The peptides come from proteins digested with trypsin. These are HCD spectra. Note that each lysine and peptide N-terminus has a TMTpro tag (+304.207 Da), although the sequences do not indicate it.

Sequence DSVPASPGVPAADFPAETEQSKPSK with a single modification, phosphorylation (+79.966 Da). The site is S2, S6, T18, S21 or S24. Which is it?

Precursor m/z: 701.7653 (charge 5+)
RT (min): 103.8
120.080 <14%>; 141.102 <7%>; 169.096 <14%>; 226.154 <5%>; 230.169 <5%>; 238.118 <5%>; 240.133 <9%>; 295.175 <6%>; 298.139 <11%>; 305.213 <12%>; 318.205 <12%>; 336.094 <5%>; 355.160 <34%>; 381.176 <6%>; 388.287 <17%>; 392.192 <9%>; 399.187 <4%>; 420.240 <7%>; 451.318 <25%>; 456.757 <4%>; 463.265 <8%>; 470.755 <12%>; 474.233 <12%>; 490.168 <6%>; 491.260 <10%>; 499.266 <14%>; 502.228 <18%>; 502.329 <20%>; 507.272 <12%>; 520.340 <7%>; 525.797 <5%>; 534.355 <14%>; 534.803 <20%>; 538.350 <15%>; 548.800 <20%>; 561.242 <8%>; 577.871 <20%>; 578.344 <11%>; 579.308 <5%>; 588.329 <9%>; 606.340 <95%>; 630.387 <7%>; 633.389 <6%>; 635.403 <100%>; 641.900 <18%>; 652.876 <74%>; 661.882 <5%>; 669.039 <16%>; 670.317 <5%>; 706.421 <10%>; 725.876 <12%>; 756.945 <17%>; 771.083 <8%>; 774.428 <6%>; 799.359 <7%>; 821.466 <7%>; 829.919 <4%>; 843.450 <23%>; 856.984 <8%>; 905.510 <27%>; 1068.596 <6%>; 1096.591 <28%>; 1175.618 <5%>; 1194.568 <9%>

The peptide is DSVPAS[Phospho]PGVPAADFPAETEQSKPSK; the site is S6. b2 at 507.272, b3 at 606.340 and b5 at 774.428 can be explained by S6 but not by S2. Fits S6, not T18: y8^2 at 756.945, y11^2 at 905.510 and b9 at 1194.568. Judged by y5^2 at 577.871, y6^2 at 641.900 and y11^2 at 905.510, the fit is to S6 and not to S21.

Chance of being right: 0.99
Peaks accounted for: 120.080: immonium F; 141.102: internal-PA-CO; 169.096: internal-PA; 240.133: internal-PAA; 298.139: internal-PAE; 305.213: cleaved tag; 318.205: y3^2; 336.094: internal-PAS[Phospho]; 355.160: internal-PAAD; 399.187: internal-PAET; 420.240: b1; 451.318: y1; 490.168: internal-PAS[Phospho]PG; 502.228: internal-PAADF; 507.272: b2; 520.340: y2-H2O; 534.355: y4^2; 538.350: y2; 577.871: y5^2; 578.344: a3; 588.329: b3-H2O; 606.340: b3; 633.389: y6-NH3^2; 635.403: y3; 641.900: y6^2; 706.421: y7^2; 756.945: y8^2; 771.083: y16^3; 774.428: b5; 821.466: y9^2; 843.450: b6-H3PO4; 856.984: y10^2; 905.510: y11^2; 1096.591: b9-H3PO4; 1194.568: b9